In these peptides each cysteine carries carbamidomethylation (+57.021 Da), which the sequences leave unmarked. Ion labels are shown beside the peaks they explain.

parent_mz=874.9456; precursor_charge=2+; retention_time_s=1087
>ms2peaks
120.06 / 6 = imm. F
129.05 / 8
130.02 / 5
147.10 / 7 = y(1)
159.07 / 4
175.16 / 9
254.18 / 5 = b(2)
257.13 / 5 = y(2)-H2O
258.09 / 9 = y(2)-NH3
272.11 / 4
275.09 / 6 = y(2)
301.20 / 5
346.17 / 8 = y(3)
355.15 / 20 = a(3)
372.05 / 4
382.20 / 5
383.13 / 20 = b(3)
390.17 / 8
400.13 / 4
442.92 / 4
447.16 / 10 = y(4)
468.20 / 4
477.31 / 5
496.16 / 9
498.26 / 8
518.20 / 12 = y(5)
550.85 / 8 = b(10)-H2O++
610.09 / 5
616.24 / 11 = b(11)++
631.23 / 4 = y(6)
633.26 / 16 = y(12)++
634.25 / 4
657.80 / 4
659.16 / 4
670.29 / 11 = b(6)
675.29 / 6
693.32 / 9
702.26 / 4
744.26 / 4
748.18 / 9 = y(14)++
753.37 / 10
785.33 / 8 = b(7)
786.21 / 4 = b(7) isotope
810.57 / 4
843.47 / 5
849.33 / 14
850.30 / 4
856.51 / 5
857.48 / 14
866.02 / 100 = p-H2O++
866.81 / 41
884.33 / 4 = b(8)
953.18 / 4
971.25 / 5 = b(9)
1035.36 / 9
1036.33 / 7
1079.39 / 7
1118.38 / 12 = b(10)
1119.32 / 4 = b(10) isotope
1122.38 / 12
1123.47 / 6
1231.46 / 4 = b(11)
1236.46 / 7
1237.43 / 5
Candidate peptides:
  RPETADDVSFIATAQK [secure]
Mods: none | Intensity explained: 52% | Bond coverage: 13 of 15 | Species: Drosophila melanogaster | Stretches of unproven order: R1-P2, A5-D6

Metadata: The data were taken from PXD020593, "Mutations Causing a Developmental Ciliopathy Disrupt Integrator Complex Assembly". The study covers Drosophila melanogaster and Homo sapiens. Conditions of this sample: strain: S2. Digestion of the proteins employed trypsin. Mass spectrometer used: Orbitrap Fusion. The fragment scans are low resolution (about ±0.5 m/z).